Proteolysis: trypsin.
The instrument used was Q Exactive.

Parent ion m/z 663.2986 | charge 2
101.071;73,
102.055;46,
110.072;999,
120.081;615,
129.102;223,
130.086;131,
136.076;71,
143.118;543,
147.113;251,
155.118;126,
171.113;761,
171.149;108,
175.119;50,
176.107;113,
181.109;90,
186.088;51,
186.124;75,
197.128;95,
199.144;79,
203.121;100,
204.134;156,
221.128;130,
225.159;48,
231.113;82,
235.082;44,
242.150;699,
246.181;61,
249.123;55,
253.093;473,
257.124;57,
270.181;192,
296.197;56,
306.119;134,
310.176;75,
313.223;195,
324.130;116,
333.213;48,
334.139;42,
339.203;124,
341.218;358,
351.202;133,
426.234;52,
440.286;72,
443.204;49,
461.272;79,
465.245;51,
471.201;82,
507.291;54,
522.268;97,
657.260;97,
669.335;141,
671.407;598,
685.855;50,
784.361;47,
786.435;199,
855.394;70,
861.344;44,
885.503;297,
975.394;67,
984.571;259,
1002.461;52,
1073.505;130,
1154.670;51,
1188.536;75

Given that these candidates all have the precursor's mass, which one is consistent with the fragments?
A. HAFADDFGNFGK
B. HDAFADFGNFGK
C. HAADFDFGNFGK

Best fit: B
Looking at matched b and y ions, we get 11 for A, 17 for B and 11 for C.

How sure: high
Identified fragments: immonium H 110.072, immonium F 120.081, b2 253.093, y1 147.113, y1-H2O 129.102, y2 204.134, y6 669.335, b3-H2O 306.119, y3 351.202, y1-NH3 130.086, y10 1073.505, b3 324.130, b6 657.260, y5 522.268, b4 471.201, y11 1188.536, y2-H2O 186.124, y8 855.394, b9 975.394, y9 1002.461, y4 465.245, a4 443.204, y7 784.361, b2-H2O 235.082, b8 861.344, internal DAF 334.139